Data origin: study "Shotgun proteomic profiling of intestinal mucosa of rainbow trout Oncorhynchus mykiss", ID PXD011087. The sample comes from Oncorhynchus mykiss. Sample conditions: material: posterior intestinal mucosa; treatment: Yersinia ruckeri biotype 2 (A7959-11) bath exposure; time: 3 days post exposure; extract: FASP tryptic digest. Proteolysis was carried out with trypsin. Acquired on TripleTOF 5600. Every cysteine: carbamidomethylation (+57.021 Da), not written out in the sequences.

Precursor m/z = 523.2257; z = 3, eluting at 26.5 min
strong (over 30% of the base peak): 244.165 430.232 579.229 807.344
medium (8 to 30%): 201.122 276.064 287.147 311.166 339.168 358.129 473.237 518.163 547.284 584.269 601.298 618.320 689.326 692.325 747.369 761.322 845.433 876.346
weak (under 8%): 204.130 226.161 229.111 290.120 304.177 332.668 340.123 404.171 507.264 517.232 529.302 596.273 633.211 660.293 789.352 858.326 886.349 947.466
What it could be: {"FRCDIDCQNDPK": "secure, 99%"}
PTMs: only the fixed ones
Bond coverage: 7 of 11
Protein's organism: Oncorhynchus mykiss
Precursor neutral mass: 1566.655 Da
Fragment ions: b4 (579.23) | y2 (244.17) | b6 (807.34) | y7 (876.35) | b5 (692.33) | y6 (761.32) | b2-NH3 (287.15) | y5 (601.30) | internal-DCQN (518.16) | y5-NH3 (584.27) | y4 (473.24) | internal-CD (276.06) | b6^2 (404.17) | precursor-H2O^3 (517.23) | b2 (304.18) | b4^2 (290.12) | y7-H2O (858.33)